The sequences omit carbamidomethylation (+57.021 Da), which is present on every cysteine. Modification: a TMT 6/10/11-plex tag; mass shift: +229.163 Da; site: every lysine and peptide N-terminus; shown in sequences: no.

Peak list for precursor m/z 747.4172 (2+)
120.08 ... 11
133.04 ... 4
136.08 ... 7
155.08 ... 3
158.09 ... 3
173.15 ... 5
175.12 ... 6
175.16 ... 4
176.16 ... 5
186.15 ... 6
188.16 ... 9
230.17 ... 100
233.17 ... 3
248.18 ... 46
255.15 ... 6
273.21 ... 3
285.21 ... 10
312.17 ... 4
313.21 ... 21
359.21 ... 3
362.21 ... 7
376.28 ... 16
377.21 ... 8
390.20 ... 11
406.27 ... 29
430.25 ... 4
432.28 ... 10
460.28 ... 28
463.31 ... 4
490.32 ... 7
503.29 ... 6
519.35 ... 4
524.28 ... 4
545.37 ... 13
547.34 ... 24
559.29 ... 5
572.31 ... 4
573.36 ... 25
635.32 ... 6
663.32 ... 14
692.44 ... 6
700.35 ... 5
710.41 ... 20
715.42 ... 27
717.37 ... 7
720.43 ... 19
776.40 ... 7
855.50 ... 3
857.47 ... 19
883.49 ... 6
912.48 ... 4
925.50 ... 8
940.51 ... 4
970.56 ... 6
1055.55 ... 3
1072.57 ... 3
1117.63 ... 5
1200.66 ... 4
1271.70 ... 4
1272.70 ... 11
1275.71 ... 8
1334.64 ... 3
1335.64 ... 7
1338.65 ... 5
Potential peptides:
1. M[Oxidation]FIFYGNK - very strong
PTMs: oxidation on M1; Chemical formula: C66[13C]8H110N12[15N]2O16S; Error: +3.0 ppm; Backbone bonds with an ion: 7 of 7; From protein: AP-2 complex subunit alpha-2 (Ap2a2, P17427); Organism: Mus musculus; Stretches of unproven order: none
What each peak is:
m/z 230.17: cleaved tag
m/z 460.28: b2-CH4SO
m/z 715.42: precursor-CH4SO 2+
m/z 573.36: b3-CH4SO
m/z 547.34: y3
m/z 710.41: y4
m/z 720.43: b4-CH4SO
m/z 857.47: y5
m/z 376.28: y1
m/z 120.08: imm(F)
m/z 377.21: b1
m/z 490.32: y2
m/z 136.08: imm(Y)
m/z 883.49: b5-CH4SO
m/z 970.56: y6
m/z 1117.63: y7
m/z 524.28: b2
m/z 940.51: b6-CH4SO

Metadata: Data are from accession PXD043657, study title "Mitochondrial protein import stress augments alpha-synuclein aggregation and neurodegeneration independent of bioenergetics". Sample species: Mus musculus. Sample conditions: material: spinal cord, Triton X-100 insoluble fraction; extract: 0.5% Triton X-100 insoluble fraction. Digestion was done with trypsin. What were the spectra measured on? Orbitrap Fusion Lumos.